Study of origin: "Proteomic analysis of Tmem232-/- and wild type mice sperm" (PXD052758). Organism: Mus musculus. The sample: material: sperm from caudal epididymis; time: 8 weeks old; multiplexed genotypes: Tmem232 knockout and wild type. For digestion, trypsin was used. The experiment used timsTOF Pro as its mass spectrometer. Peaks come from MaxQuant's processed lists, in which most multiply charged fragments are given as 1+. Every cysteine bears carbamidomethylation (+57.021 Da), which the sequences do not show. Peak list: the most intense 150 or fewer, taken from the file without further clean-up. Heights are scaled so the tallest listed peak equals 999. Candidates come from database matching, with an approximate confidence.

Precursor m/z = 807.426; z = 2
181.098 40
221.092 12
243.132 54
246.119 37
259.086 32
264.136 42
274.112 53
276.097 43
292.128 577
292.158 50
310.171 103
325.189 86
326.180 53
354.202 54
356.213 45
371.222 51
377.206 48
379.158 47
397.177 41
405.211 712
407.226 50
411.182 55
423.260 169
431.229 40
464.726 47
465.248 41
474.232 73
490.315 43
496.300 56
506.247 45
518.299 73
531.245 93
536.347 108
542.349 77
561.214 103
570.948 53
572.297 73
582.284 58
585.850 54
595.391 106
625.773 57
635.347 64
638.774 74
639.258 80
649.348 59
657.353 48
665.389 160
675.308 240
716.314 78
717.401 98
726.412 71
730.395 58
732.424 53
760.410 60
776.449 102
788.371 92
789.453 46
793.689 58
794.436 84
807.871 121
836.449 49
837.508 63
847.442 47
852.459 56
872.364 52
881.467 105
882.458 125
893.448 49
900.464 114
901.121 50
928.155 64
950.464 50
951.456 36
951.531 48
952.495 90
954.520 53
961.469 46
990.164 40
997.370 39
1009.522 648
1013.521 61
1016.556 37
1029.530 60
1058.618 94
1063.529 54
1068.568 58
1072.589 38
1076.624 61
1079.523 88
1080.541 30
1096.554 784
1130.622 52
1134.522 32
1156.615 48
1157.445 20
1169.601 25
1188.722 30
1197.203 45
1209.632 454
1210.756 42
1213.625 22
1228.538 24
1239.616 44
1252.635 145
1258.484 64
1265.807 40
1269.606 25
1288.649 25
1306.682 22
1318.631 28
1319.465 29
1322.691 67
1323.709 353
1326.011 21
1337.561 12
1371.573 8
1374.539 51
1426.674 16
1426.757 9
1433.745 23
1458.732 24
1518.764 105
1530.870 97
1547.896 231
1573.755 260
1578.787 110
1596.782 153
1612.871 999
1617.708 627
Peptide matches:
#1 YQLLSGASEELLYK (prob. 0.99)
PTMs: none
Theoretical neutral mass: 1612.8348 Da
Explained intensity: 33%
Bond coverage: 11 of 13
Observed mass: 1612.837 Da
Specificity: one end was not made by the enzyme
Residues the ladder does not order: Y1-Q2, Y13-K14
Fragment annotation: [(1096.55, "y(10)"), (405.21, "b(3)"), (1009.52, "y(9)"), (292.13, "b(2)"), (1209.63, "y(11)"), (423.26, "y(3)"), (665.39, "y(5)"), (536.35, "y(4)"), (881.47, "y(7)"), (310.17, "y(2)"), (952.50, "y(8)"), (1079.52, "y(10)-NH3"), (794.44, "y(6)"), (518.30, "b(4)"), (264.14, "a(2)"), (1433.75, "y(13)-NH3")]